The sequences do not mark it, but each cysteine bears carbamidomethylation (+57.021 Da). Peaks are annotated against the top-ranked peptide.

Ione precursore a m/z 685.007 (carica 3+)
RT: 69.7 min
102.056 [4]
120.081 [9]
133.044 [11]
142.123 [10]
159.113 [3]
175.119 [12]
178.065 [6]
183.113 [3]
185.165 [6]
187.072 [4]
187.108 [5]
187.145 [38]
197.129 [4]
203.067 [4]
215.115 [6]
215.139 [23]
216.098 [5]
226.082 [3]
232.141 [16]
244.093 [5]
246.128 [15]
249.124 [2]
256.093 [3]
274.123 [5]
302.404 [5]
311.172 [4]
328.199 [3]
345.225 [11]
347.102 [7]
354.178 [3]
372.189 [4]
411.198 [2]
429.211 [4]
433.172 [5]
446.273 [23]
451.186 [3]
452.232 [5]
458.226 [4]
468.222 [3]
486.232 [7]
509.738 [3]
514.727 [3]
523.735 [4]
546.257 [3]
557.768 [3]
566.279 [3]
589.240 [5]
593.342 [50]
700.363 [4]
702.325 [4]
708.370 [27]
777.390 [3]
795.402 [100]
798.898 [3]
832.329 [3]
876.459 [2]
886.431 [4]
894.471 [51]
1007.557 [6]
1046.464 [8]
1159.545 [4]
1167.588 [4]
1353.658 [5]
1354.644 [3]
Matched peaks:
175.12	y1
232.14	y2
345.23	y3
446.27	y4
593.34	y5
708.37	y6
795.40	y7
894.47	y8
1007.56	y9
1167.59	y10
1353.66	y12
215.14	b2
458.23	b4
700.36	b5
886.43	b7
1046.46	b8
523.74	b8^2
1159.55	b9
215.12	y2-NH3
328.20	y3-NH3
777.39	y7-H2O
876.46	y8-H2O
197.13	b2-H2O
311.17	b3-H2O
514.73	b8-H2O^2
187.15	a2
159.11	int. VS-CO
187.07	int. GE
187.11	int. VS
203.07	int. SD
216.10	int. TN
226.08	int. NE-H2O
244.09	int. NE
246.13	int. CI-CO
249.12	int. FT
274.12	int. CI
347.10	int. GEC
354.18	int. EK[+114.0429]-H2O
372.19	int. EK[+114.0429]
411.20	int. EK[+114.0429]G-H2O
429.21	int. EK[+114.0429]G
451.19	int. SDFT
468.22	int. NEK[+114.0429]-H2O
486.23	int. NEK[+114.0429]
589.24	int. K[+114.0429]GEC
102.06	imm(E)
120.08	imm(F)
133.04	imm(C(cam))
Suggested sequence: ITNEK[+114.0429]GECIVSDFTIGR (confident, 99%)
Modifications: a diglycine remnant of ubiquitin on K5 | Monoisotopic mass: 2051.9946 Da | Protein's organism: Homo sapiens | Order taken from the database: I1-T2, N3-E4, G6-E7

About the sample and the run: Sample origin: Homo sapiens. Lysis in SDC buffer, reduction/alkylation, trypsin/LysC digestion; basic reversed-phase fractionation into 96 fractions concatenated into pools; K-ε-GG antibody diGly enrichment; nanoLC (50 cm C18) on Q Exactive HF-X, DDA Top12 HCD for library. Experimental condition: strain: U2OS; material: cells; treatment: MG132 (proteasome inhibitor); dose: 10 µM; time: 4 h; medium: DMEM with 10% fetal bovine serum; extract: diGly (K-ε-GG) antibody enrichment; fraction: pool P2. The digest was prepared with trypsin. The technique used to fragment the peptides was HCD.